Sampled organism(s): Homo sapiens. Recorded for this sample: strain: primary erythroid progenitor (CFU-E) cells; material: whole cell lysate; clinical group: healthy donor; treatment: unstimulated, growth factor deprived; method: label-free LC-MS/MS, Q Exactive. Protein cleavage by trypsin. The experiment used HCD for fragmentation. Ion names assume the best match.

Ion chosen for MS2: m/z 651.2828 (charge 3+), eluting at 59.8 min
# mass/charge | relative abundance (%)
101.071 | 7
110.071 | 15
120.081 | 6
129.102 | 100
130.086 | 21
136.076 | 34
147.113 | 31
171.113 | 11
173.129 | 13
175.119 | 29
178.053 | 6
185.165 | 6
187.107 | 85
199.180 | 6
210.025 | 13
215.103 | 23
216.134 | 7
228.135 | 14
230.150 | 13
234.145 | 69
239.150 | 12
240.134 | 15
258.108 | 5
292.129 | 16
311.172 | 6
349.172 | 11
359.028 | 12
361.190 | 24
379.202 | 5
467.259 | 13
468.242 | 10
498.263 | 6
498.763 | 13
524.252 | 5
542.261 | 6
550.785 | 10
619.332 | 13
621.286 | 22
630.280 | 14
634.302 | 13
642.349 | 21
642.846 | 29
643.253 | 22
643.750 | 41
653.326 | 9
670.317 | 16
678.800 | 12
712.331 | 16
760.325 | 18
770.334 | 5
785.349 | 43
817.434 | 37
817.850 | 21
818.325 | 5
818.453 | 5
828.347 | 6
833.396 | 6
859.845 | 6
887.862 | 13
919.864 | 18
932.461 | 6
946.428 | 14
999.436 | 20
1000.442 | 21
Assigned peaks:
110.071	imm H
129.102	y1-H2O
130.086	y1-NH3
136.076	imm Y
147.113	y1
171.113	b2
216.134	y2-H2O
234.145	y2
349.172	y3
621.286	y11(2+)
634.302	y6
678.800	y12(2+)
760.325	y13(2+)
817.850	y14(2+)
859.845	b15(2+)
919.864	y16(2+)
Candidates, best first:
1. LGM[Oxidation]DYDGRPHC[Carbamidomethyl]GLDDSK - 0.99
Modified residues: oxidation on M3 and carbamidomethylation on C11; Elemental formula: C79H122N24O30S2; Mass error: +3.4 ppm; Intensity explained: 36%; Cleavages seen: 10 of 16; Source protein: 3'-5' exoribonuclease 1 (ERI1, Q8IV48); Organism: Homo sapiens; Neutral mass: 1950.827 Da; Stretches of unproven order: G7-C11, G12-D14